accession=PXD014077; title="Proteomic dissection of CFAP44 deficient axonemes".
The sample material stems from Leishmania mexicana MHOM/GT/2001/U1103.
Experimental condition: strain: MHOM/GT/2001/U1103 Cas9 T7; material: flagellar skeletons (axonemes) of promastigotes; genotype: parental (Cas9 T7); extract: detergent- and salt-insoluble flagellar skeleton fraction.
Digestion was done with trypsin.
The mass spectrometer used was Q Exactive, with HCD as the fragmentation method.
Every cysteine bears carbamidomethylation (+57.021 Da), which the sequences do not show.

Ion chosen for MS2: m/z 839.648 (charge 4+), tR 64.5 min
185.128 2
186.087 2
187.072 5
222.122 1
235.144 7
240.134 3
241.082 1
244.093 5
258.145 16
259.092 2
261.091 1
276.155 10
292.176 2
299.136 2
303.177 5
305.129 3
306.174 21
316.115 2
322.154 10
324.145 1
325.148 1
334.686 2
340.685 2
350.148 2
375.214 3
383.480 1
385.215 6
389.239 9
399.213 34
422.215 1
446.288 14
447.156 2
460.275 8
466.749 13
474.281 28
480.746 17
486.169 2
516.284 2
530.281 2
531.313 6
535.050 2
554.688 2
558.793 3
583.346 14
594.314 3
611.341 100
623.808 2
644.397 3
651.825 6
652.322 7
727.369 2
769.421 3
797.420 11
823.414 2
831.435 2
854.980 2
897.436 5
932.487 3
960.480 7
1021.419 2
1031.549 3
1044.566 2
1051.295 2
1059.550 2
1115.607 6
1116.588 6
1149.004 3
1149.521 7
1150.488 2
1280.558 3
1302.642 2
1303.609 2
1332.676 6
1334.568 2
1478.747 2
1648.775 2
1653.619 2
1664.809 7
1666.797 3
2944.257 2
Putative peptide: RAFVHWYVGEGMEEGEFSEAREDLAALEK (almost certain, 99%)
Modified residues: none; Share of listed intensity explained: 77%; Bonds covered: 18 of 28; Residues whose order the peaks leave open: R1-F3, E10-G11, M12-E13, G15-E16, F17-E19, R21-D23, E28-K29
Peak identities: 276.155 (y2), 389.239 (y3), 460.275 (y4), 531.313 (y5), 644.397 (y6), 1044.566 (y9), 1115.607 (y10), 1478.747 (y13), 1664.809 (y15), 897.436 (y16^2+), 1149.004 (y21^2+), 375.214 (b3), 474.281 (b4), 611.341 (b5), 306.174 (b5^2+), 797.420 (b6), 399.213 (b6^2+), 960.480 (b7), 480.746 (b7^2+), 1059.550 (b8), 530.281 (b8^2+), 558.793 (b9^2+), 1302.642 (b11), 651.825 (b11^2+), 258.145 (y2-H2O), 594.314 (b5-NH3), 446.288 (a4), 583.346 (a5), 769.421 (a6), 932.487 (a7), 185.128 (int LA), 187.072 (int GE), 241.082 (int EE-H2O), 244.093 (int GEG), 259.092 (int EE), 261.091 (int ME), 316.115 (int EEG), 322.154 (int WY-CO), 324.145 (int HW), 350.148 (int WY), 447.156 (int EGME), 652.322 (b11^2+ M+1)